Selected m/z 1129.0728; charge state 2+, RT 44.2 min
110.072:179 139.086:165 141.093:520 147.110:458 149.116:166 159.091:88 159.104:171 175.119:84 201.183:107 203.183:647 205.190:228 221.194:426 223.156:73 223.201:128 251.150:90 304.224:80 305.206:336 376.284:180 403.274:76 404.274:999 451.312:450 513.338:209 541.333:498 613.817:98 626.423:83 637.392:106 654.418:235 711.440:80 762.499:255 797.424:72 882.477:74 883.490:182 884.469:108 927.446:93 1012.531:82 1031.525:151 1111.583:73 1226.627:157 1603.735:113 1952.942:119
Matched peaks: immonium H (110.072); immonium W (159.091); int HL-CO (223.156); int HL (251.150); a1 (376.284); b1 (404.274); y1 (451.312); a2 (513.338); b2 (541.333); b9^2 (613.817); a3 (626.423); y2 (637.392); b3 (654.418); b4 (711.440); y3 (797.424); b6 (883.490); y4 (884.469); y13^2 (927.446); b7 (1012.531); y5 (1031.525); b8 (1111.583); b9 (1226.627); y11 (1603.735)
Interpretation: [+304.2054]-VHLGGDEVDFSC[+57.0215]WK[+304.2054] 99%
Error: -6.6 ppm; Share of listed intensity explained: 52%; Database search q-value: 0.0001; Protein's organism: Penaeus vannamei; Measured neutral mass: 2256.131 Da; Cleavage: one end was not made by the enzyme

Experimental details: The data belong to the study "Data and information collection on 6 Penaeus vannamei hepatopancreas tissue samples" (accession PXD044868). The biological source of the sample is Penaeus vannamei. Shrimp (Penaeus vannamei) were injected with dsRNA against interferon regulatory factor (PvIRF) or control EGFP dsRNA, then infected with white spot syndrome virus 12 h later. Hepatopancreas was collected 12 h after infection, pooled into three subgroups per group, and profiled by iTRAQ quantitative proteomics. Recorded for this sample: material: hepatopancreas; treatment: white spot syndrome virus infection; time: 12 h post infection. The protease here was trypsin. The instrument was Q Exactive HF.